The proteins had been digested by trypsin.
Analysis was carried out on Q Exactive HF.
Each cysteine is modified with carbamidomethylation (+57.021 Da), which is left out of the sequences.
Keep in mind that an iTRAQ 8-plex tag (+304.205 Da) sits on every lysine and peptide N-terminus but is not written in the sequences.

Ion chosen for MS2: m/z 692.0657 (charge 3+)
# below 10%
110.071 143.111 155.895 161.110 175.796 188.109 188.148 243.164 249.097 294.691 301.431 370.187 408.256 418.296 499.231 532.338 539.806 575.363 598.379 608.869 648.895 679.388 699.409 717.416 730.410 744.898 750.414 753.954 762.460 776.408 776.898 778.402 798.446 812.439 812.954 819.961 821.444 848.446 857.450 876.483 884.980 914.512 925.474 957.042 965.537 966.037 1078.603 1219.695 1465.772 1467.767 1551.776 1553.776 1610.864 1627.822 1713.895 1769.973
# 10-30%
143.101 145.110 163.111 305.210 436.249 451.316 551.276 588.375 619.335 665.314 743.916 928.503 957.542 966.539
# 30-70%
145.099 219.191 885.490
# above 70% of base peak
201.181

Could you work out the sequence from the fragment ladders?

The precursor has m/z 692.0657 and charge 3+, which gives a neutral mass of 2073.175 Da.

y ions: C-terminus first, starting mass water plus a proton (19.018):
y1 451.316: +432.298 = K(+304.21)
y2 588.375: +137.059 = H
y3 717.416: +129.041 = E
Whole peptide (MH+) minus the last y ion: 1356.77 = a gap that this step does not resolve

For the b series, read from the N-terminus and start from a proton (1.007):
b1 436.249: +435.242 = M with the terminal +304.21
b2 551.276: +115.027 = D
b3 665.314: +114.038 = N
b4 778.402: +113.088 = L/I
b5 925.474: +147.072 = F

Across the two ladders, b 925.474 to the complement of y 717.416: 432.30 = K(+304.21)

The matching peptide is MDNIFKEHK; 2073.181 Da is its calculated mass. Caveat: nothing in these steps tells L from I.

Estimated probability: 0.99
Fragment ions: imm H at 110.071, y(2)++ at 294.691, intact tag at 305.210, a(1) at 408.256, b(1) at 436.249, y(1) at 451.316, b(2) at 551.276, y(4)++ at 575.363, y(2) at 588.375, y(5)++ at 648.895, b(3) at 665.314, b(6)++ at 679.388, y(3)-H2O at 699.409, y(3) at 717.416, b(7)++ at 743.916, a(4) at 750.414, y(7)++ at 762.460, b(4) at 778.402, b(8)++ at 812.439, b(5) at 925.474